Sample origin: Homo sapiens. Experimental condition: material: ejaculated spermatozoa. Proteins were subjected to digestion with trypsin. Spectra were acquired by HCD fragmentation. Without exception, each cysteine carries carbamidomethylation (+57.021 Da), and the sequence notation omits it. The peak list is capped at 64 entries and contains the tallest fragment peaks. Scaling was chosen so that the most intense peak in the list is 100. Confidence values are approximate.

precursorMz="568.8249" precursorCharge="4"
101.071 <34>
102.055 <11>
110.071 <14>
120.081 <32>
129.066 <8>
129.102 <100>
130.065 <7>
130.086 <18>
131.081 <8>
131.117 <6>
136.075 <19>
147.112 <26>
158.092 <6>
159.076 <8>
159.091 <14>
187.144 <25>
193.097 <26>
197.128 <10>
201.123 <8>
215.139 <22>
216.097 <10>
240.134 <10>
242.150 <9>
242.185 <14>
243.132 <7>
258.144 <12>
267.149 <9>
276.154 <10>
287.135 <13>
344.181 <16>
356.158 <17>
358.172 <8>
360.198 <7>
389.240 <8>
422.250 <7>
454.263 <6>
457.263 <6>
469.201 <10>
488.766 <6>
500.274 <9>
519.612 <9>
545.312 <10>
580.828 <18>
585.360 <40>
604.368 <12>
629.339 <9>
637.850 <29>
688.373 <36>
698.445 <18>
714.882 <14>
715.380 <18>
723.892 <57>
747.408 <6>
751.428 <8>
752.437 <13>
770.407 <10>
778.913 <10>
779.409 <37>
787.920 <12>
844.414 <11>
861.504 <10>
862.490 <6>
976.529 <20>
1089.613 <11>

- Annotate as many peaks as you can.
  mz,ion
101.071,Q immonium
102.055,E immonium
129.102,y1-H2O+
130.086,y1-NH3+
147.112,y1+
187.144,int. TI-CO
197.128,int. TI-H2O
215.139,int. TI
216.097,int. TN
242.150,int. IQ
242.185,b2+
243.132,int. IE
258.144,y2-H2O+
276.154,y2+
287.135,int. ATN
344.181,int. TIE
358.172,int. ATNA
389.240,y3+
422.250,y7-H2O++
457.263,int. TIEI
488.766,y8++
545.312,y9++
580.828,y10++
585.360,b5+
604.368,y5+
629.339,y11-NH3++
637.850,y11++
688.373,y12++
698.445,b6+
714.882,y13-H2O++
715.380,y13-NH3++
723.892,y13++
778.913,y14-H2O++
779.409,y14-NH3++
787.920,y14++
861.504,y7+
976.529,y8+
1089.613,y9+

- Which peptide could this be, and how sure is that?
  LKTIEIQATNALDEKSKLEK
Conf.: confident, 99%
Alternatives: none

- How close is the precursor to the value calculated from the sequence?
  Calc. m/z 568.8244, error +0.8 ppm.

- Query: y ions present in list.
  y1, y2, y3, y5, y7, y8, y9, y10, y11, y12, y13 and y14.

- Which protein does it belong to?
  Leucine zipper transcription factor-like protein 1 (LZTFL1, Q9NQ48), residues 168 to 187.